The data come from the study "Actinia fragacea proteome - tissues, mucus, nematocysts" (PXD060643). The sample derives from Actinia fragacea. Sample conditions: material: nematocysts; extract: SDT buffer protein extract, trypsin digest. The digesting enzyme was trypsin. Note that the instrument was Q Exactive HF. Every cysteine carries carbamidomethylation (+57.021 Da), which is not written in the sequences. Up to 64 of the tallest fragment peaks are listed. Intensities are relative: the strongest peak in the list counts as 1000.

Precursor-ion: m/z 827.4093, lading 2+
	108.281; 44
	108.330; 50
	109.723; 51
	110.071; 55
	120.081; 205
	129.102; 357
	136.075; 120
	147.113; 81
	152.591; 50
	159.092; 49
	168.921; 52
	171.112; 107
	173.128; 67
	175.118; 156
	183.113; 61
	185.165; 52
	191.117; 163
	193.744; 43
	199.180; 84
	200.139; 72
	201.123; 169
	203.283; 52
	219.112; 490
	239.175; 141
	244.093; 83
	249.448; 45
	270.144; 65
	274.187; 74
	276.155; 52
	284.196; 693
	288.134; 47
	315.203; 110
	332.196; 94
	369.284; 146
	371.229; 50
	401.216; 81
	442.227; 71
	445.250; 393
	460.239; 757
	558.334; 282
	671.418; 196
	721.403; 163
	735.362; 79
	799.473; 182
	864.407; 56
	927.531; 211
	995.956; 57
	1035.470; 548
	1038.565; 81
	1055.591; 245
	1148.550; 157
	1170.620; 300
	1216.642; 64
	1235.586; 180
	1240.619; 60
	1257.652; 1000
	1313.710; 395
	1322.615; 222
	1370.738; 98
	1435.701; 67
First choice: FALSSLGNEFQPSEK
Reliability: confident
Competing matches: none found
PTMs: none | Molecular formula: C74H112N18O25 | Theoretical neutral mass: 1652.8046 Da | Precursor mass error: -0.3 ppm | Backbone bonds with an ion: 10 of 14 | Protein: Valine--tRNA ligase (LOC116300703, A0A6P8IFF6) | Neutral mass: 1652.804 Da | Residues whose order the peaks leave open: F1-A2, G7-N8, F10-Q11, P12-S13
Fragment ions:
	108.281; 44 (unassigned)
	108.330; 50 (unassigned)
	109.723; 51 (unassigned)
	110.071; 55 (unassigned)
	120.081; 205 (imm. F)
	129.102; 357 (y1-H2O)
	136.075; 120 (unassigned)
	147.113; 81 (y1)
	152.591; 50 (unassigned)
	159.092; 49 (unassigned)
	168.921; 52 (unassigned)
	171.112; 107 (unassigned)
	173.128; 67 (unassigned)
	175.118; 156 (unassigned)
	183.113; 61 (unassigned)
	185.165; 52 (unassigned)
	191.117; 163 (a2)
	193.744; 43 (unassigned)
	199.180; 84 (unassigned)
	200.139; 72 (unassigned)
	201.123; 169 (unassigned)
	203.283; 52 (unassigned)
	219.112; 490 (b2)
	239.175; 141 (unassigned)
	244.093; 83 (unassigned)
	249.448; 45 (unassigned)
	270.144; 65 (unassigned)
	274.187; 74 (unassigned)
	276.155; 52 (y2)
	284.196; 693 (unassigned)
	288.134; 47 (unassigned)
	315.203; 110 (unassigned)
	332.196; 94 (b3)
	369.284; 146 (unassigned)
	371.229; 50 (unassigned)
	401.216; 81 (b4-H2O)
	442.227; 71 (y4-H2O)
	445.250; 393 (unassigned)
	460.239; 757 (y4)
	558.334; 282 (unassigned)
	671.418; 196 (unassigned)
	721.403; 163 (unassigned)
	735.362; 79 (y6)
	799.473; 182 (unassigned)
	864.407; 56 (y7)
	927.531; 211 (unassigned)
	995.956; 57 (unassigned)
	1035.470; 548 (y9)
	1038.565; 81 (unassigned)
	1055.591; 245 (unassigned)
	1148.550; 157 (y10)
	1170.620; 300 (unassigned)
	1216.642; 64 (unassigned)
	1235.586; 180 (y11)
	1240.619; 60 (unassigned)
	1257.652; 1000 (unassigned)
	1313.710; 395 (unassigned)
	1322.615; 222 (y12)
	1370.738; 98 (unassigned)
	1435.701; 67 (y13)